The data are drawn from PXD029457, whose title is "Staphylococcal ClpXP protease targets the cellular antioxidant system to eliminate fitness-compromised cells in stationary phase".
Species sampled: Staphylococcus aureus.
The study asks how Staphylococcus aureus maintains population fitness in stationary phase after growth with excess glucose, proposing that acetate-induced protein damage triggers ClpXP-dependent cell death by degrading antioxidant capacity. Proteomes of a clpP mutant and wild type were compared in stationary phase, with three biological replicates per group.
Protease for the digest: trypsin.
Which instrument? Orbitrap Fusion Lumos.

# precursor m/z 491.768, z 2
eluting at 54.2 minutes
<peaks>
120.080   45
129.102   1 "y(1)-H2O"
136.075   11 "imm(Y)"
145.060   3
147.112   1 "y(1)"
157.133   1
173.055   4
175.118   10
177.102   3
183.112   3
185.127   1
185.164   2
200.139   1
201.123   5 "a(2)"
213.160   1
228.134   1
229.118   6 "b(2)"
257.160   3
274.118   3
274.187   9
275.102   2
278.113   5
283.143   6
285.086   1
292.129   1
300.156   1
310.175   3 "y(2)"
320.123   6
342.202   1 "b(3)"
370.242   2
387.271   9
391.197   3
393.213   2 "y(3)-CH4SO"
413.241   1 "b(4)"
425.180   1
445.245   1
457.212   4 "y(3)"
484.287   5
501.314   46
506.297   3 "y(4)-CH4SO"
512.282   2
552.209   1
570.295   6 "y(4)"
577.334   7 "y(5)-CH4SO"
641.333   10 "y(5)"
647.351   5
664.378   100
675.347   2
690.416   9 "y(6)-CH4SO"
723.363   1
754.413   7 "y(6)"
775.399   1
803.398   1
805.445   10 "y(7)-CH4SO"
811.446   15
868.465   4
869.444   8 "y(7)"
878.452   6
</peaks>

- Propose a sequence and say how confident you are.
  LDLALM[+15.9949]YK
Assignment confidence: very strong
Probable co-eluting peptide: DGFYNIVR (2+, m/z 492.25): b(2) 173.055, y(1) 175.118, y(2) 274.187, b(3) 320.123, y(3) 387.271, y(4) 501.314, y(5) 664.378, y(6) 811.446, y(7) 868.465